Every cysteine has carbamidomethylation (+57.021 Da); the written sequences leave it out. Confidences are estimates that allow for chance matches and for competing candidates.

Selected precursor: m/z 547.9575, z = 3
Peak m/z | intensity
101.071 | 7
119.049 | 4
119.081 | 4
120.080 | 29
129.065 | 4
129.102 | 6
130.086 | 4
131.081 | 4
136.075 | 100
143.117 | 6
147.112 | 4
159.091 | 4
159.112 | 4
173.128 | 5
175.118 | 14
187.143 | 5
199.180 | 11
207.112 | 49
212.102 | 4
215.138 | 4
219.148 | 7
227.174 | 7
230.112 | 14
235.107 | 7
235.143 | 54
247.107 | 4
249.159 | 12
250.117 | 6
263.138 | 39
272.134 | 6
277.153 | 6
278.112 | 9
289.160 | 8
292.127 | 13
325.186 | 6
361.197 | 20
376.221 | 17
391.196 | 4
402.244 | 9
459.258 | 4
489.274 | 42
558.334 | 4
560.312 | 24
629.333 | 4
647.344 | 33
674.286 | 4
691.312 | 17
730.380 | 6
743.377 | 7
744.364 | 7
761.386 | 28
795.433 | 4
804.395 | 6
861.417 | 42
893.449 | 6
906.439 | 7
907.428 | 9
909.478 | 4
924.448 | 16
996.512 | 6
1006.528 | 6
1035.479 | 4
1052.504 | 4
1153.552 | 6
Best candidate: VYILTQYNSASLNR
Match confidence: secure, 99%
Modified residues: none; Bond coverage: 12 of 13; Neutral mass: 1640.851 Da
Assignments: Imm-Q (101.071); Imm-Y (136.075); y1 (175.118); int(LT-CO) (187.143); int(IL-CO) (199.180); int(TQ-H2O) (212.102); int(LT) (215.138); int(IL) (227.174); int(TQ) (230.112); a2 (235.143); int(YI-CO) (249.159); int(YN-CO) (250.117); b2 (263.138); y2-NH3 (272.134); int(YI) (277.153); int(YN) (278.112); y2 (289.160); int(QY) (292.127); b3 (376.221); y3 (402.244); y4 (489.274); y5 (560.312); y6-H2O (629.333); y6 (647.344); y7-H2O (743.377); y7-NH3 (744.364); y7 (761.386); y8-H2O (906.439); y8-NH3 (907.428); y8 (924.448); y9-NH3 (1035.479); y9 (1052.504); y10 (1153.552)

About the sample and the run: Recorded for this sample: organism: Arabidopsis thaliana; strain: Col-0; material: purified chloroplasts from rosette leaves; time: about 9 weeks after sowing; medium: potting mix, short day (10 h light); extract: PreOmics iST lysis, S-trap tryptic digest. Enzyme: trypsin. Acquired on Q Exactive HF with HCD.